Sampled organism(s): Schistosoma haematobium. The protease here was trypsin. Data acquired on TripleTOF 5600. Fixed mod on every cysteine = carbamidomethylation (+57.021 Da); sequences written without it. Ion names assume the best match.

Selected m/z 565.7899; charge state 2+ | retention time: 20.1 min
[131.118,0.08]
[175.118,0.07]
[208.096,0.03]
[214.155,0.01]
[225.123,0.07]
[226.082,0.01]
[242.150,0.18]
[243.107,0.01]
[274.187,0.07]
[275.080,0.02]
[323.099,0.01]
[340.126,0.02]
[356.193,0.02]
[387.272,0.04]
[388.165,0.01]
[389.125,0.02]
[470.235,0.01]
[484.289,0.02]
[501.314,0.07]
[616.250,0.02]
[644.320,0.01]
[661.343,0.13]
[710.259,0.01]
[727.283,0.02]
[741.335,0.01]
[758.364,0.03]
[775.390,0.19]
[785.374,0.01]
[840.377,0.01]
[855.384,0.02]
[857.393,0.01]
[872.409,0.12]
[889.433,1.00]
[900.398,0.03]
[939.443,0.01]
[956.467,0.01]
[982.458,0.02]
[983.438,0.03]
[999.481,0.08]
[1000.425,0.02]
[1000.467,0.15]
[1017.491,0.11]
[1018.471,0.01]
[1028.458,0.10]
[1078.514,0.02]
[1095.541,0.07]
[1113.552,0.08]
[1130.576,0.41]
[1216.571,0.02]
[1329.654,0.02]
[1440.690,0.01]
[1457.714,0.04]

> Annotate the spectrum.
175.118: y1; 214.155: a2; 225.123: b2-NH3; 242.150: b2; 243.107: internal QN; 274.187: y2; 275.080: internal NC; 356.193: b3; 387.272: y3; 388.165: internal CNL; 389.125: internal NNC; 470.235: b4; 484.289: y4-NH3; 501.314: y4; 644.320: y5-NH3; 661.343: y5; 727.283: b6-NH3; 758.364: y6-NH3; 775.390: y6; 840.377: b7-NH3; 857.393: b7; 872.409: y7-NH3; 889.433: y7; 939.443: b8-NH3; 956.467: b8; 1000.467: y8-NH3; 1017.491: y8; 1130.576: p

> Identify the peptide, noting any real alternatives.
LQNNCNLVR
Match probability: 99%